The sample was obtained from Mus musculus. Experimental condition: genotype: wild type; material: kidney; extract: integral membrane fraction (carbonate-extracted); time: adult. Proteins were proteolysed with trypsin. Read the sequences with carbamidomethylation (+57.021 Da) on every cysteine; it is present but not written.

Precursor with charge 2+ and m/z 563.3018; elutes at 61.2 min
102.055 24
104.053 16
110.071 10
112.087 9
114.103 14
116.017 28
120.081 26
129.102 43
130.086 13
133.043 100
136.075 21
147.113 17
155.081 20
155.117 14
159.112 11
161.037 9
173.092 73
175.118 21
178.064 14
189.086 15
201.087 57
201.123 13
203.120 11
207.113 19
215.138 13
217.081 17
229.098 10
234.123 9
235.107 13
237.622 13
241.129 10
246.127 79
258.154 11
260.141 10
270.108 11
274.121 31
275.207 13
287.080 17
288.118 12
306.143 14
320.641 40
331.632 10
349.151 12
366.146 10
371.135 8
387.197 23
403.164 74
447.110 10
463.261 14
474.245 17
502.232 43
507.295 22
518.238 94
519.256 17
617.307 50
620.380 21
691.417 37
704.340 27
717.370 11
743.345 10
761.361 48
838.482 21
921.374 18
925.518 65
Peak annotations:
147.113: y1
275.207: y2
507.295: y4
620.380: y5
691.417: y6
838.482: y7
925.518: y8
463.261: y8++
201.087: b2
288.118: b3
129.102: y1-H2O
130.086: y1-NH3
270.108: b3-H2O
173.092: a2
306.143: int SFA
102.055: E immonium
104.053: M immonium
120.081: F immonium
Match: AESFALTMKK
Reliability: almost certain
Formula: C50H84N12O15S
Error: -0.8 ppm
Explained intensity: 32%
Bond coverage: 7 of 9
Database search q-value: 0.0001
Protein's organism: Mus musculus
Order not shown by the fragments: A1-E2, T7-M8